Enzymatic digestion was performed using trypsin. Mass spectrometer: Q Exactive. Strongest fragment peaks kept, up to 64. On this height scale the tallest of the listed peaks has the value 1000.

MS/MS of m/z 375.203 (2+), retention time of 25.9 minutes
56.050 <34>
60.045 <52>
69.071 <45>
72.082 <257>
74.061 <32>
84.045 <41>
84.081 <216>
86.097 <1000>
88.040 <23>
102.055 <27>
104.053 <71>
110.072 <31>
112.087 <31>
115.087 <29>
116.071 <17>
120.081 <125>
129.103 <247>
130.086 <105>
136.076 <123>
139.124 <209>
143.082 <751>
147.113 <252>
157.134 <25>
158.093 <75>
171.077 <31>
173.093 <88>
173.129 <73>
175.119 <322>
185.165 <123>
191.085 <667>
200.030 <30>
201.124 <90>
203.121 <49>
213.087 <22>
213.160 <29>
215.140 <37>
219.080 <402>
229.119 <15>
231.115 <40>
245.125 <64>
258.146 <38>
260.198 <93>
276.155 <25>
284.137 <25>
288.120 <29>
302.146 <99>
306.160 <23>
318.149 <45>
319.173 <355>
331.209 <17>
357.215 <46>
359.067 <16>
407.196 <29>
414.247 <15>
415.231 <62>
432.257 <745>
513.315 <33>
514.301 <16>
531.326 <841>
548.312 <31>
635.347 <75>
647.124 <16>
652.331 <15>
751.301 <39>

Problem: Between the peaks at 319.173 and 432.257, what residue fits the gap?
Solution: Delta = 113.084; match: leucine or isoleucine (L/I) (residue mass 113.084).

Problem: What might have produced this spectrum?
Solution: SMVIGSR - 0.95

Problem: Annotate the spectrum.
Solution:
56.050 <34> n/a
60.045 <52> a1
69.071 <45> n/a
72.082 <257> immonium V
74.061 <32> n/a
84.045 <41> n/a
84.081 <216> n/a
86.097 <1000> immonium L/I
88.040 <23> n/a
102.055 <27> n/a
104.053 <71> immonium M
110.072 <31> n/a
112.087 <31> immonium R-NH3
115.087 <29> n/a
116.071 <17> n/a
120.081 <125> n/a
129.103 <247> n/a
130.086 <105> n/a
136.076 <123> n/a
139.124 <209> n/a
143.082 <751> n/a
147.113 <252> n/a
157.134 <25> n/a
158.093 <75> y1-NH3
171.077 <31> n/a
173.093 <88> n/a
173.129 <73> n/a
175.119 <322> y1
185.165 <123> int VI-CO
191.085 <667> a2
200.030 <30> n/a
201.124 <90> n/a
203.121 <49> int MV-CO
213.087 <22> n/a
213.160 <29> int VI
215.140 <37> n/a
219.080 <402> b2
229.119 <15> n/a
231.115 <40> int MV
245.125 <64> y2-NH3
258.146 <38> int IGS
260.198 <93> n/a
276.155 <25> n/a
284.137 <25> n/a
288.120 <29> n/a
302.146 <99> y3-NH3
306.160 <23> n/a
318.149 <45> b3
319.173 <355> y3
331.209 <17> n/a
357.215 <46> int VIGS
359.067 <16> n/a
407.196 <29> n/a
414.247 <15> y4-H2O
415.231 <62> y4-NH3
432.257 <745> y4
513.315 <33> y5-H2O
514.301 <16> y5-NH3
531.326 <841> y5
548.312 <31> n/a
635.347 <75> n/a
647.124 <16> n/a
652.331 <15> n/a
751.301 <39> n/a

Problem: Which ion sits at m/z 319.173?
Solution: Ion: y3. m/z: 319.173. Corresponds to the last 3 residues (GSR), charge 1+.

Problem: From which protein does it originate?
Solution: Uncharacterized protein (FUT82_03575, A0AAE6M774, Treponema phagedenis), residues 82 to 88; it is shared, with other genes numbering 1.